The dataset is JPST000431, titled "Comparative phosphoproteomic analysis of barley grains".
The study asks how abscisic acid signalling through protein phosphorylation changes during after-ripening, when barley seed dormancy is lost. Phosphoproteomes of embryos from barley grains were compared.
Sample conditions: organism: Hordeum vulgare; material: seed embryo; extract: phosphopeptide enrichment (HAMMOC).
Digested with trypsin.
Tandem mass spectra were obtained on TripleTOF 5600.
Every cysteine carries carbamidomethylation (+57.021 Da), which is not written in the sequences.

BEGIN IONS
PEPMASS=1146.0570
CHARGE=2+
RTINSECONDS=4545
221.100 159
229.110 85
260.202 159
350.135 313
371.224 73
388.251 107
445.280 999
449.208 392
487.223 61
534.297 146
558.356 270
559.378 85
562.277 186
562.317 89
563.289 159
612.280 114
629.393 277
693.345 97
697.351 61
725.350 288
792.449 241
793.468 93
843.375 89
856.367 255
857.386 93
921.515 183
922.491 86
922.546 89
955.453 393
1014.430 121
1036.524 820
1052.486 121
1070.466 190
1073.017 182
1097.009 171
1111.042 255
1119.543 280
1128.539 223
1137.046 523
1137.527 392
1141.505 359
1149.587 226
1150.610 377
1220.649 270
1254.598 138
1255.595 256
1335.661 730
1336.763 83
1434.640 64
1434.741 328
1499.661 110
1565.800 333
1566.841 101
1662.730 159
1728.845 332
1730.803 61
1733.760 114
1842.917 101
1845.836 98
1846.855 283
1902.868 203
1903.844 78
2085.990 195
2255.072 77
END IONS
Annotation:
y2: 260.202
y3: 388.251
y4: 445.280
y5: 558.356
y6: 629.393
y7: 792.449
y8: 921.515
y9: 1036.524
y10: 1149.587
y11: 1220.649
y12: 1335.661
y13: 1434.741
y14: 1565.800
y15: 1728.845
b3: 350.135
b4: 449.208
b5: 562.277
b6: 725.350
b8: 955.453
b9: 1070.466
b10: 1141.505
b11: 1254.598
b16: 1845.836
b17: 1902.868
y3-NH3: 371.224
b9-H2O: 1052.486
a6: 697.351
p-NH3++: 1137.046
b11 13C: 1255.595
b16 13C: 1846.855
Proposed peptide: GYEVLYMVDAIDEYAIGQLK as its M+1 isotope
Chance of being right: 90%
Mods: none; Share of listed intensity explained: 65%; Cleavages seen: 16 of 19; Precursor neutral mass: 2290.099 Da (M+1 peak); Stretches of unproven order: G1-E3, L19-K20